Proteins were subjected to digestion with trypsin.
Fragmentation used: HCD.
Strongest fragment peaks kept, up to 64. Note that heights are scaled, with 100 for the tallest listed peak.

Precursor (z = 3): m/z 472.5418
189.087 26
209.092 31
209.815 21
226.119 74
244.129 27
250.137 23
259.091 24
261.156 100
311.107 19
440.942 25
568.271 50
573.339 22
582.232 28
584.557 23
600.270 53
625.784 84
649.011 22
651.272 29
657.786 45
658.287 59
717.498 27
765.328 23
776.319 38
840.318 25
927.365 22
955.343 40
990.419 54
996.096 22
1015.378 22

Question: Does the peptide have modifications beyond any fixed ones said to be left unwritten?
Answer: Yes. Modification(s): oxidation on M6.

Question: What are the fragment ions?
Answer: 261.156: y2+ +NK | 600.270: y9++ | 657.786: y10++ +D | 651.272: b5+ | 927.365: b7+ +M(ox)E | 244.129: y2-NH3+ | 568.271: y9-CH4SO++ | 625.784: y10-CH4SO++ | 189.087: a2+ | 582.232: internal-DRYM(ox) | 658.287: y10++ 13C

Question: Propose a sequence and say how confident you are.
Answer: TDDRYM(ox)EEVNK
Certainty: confident, 99%
Not ruled out: -